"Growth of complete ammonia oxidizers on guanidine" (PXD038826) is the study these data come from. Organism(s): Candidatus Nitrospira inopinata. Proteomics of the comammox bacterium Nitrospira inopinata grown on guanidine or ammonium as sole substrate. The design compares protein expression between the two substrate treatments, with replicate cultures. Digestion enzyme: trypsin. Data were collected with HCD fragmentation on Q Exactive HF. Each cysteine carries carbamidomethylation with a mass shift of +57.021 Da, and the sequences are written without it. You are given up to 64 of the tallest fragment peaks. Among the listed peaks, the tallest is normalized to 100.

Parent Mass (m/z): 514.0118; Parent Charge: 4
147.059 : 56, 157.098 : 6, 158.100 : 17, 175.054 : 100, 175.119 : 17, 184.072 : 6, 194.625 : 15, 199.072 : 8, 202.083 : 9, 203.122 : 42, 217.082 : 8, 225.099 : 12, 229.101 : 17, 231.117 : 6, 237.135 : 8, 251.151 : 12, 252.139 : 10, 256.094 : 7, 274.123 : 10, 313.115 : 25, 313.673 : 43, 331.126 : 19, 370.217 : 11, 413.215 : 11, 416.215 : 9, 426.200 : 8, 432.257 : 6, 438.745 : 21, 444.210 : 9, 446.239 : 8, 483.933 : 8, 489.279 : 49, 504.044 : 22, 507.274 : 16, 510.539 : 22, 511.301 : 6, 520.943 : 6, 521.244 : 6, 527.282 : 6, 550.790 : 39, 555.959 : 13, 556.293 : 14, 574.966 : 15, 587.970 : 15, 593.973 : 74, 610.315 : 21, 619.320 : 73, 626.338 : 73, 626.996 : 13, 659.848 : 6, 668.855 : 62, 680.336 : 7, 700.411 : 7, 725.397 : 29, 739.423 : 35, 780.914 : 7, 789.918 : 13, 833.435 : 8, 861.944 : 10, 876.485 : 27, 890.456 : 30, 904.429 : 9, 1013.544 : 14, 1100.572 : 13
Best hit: (+43.01)-MVGGSEIVHSHHLHGGSIR (0.80)
Neutral mass: 2052.018 Da
Ion assignments: 175.12 = y1 | 432.26 = y4 | 489.28 = y5 | 626.34 = y6 | 313.67 = y6^2+ | 739.42 = y7 | 370.22 = y7^2+ | 876.49 = y8 | 438.75 = y8^2+ | 1013.54 = y9 | 507.27 = y9^2+ | 1100.57 = y10 | 550.79 = y10^2+ | 619.32 = y11^2+ | 413.22 = y11^3+ | 668.86 = y12^2+ | 446.24 = y12^3+ | 725.40 = y13^2+ | 483.93 = y13^3+ | 789.92 = y14^2+ | 833.44 = y15^2+ | 555.96 = y15^3+ | 861.94 = y16^2+ | 574.97 = y16^3+ | 890.46 = y17^2+ | 593.97 = y17^3+ | 627.00 = y18^3+ | 175.05 = b1 | 274.12 = b2 | 610.32 = y11-H2O^2+ | 659.85 = y12-H2O^2+ | 780.91 = y14-H2O^2+ | 147.06 = a1 | 157.10 = internal-VG | 184.07 = internal-GGS-H2O | 199.07 = internal-SE-H2O | 202.08 = internal-GGS | 217.08 = internal-SE | 225.10 = internal-HS | 237.14 = internal-VH | 251.15 = internal-HL | 331.13 = internal-GGSE | 556.29 = y15^3+ isotope